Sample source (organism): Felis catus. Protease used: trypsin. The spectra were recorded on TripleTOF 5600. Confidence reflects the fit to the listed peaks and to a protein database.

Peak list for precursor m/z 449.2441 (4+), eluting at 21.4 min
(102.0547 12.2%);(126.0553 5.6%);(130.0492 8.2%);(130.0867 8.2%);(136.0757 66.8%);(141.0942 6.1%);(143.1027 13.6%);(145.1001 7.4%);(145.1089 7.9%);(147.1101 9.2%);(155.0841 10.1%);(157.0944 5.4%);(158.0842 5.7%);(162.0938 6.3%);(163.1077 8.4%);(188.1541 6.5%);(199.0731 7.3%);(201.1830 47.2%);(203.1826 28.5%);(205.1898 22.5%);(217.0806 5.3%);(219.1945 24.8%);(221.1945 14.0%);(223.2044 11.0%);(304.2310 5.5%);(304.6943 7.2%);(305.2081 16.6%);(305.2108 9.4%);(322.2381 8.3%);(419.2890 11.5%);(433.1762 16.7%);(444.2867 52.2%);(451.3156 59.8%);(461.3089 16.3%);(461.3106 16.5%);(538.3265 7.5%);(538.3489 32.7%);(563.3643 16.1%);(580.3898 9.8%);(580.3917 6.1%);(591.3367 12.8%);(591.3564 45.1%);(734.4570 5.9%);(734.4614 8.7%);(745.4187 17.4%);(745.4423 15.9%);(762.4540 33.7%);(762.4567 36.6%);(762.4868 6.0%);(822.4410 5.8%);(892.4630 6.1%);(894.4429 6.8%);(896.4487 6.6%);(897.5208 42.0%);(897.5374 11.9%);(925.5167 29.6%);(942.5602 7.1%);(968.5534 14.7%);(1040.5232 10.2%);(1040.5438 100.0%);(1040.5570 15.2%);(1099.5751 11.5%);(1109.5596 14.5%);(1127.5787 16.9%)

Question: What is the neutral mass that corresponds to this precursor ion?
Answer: Applying (m/z − 1.00728) × 4 yields 1792.947 Da.

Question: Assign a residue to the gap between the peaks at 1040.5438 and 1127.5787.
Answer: gap=87.0349; residue=serine (S); residue mass=87.0320

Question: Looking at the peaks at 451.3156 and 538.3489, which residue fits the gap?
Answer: The residue matching the gap of 87.0333 is serine (S), residue mass 87.0320.

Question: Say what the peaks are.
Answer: 451.3156 -> y1 | 538.3489 -> y2 | 461.3106 -> b1 | 304.6943 -> b2²⁺ | 762.4567 -> b4 | 925.5167 -> b5 | 1040.5438 -> b6 | 1127.5787 -> b7 | 591.3564 -> b2-NH3 | 745.4187 -> b4-NH3 | 1109.5596 -> b7-H2O | 580.3898 -> a2 | 734.4614 -> a4 | 897.5208 -> a5 | 1099.5751 -> a7 | 217.0806 -> int. SE | 102.0547 -> immonium E | 136.0757 -> immonium Y | 305.2108 -> intact tag

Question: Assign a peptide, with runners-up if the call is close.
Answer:
1) (+304.21)-RFPGYDSESK(+304.21) - 0.99

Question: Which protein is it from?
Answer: Large ribosomal subunit protein uL18 (RPL5, A0ABI7XNL3), residues 253 to 262.

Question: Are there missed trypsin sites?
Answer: Yes, 1; the enzyme did not cut after R1.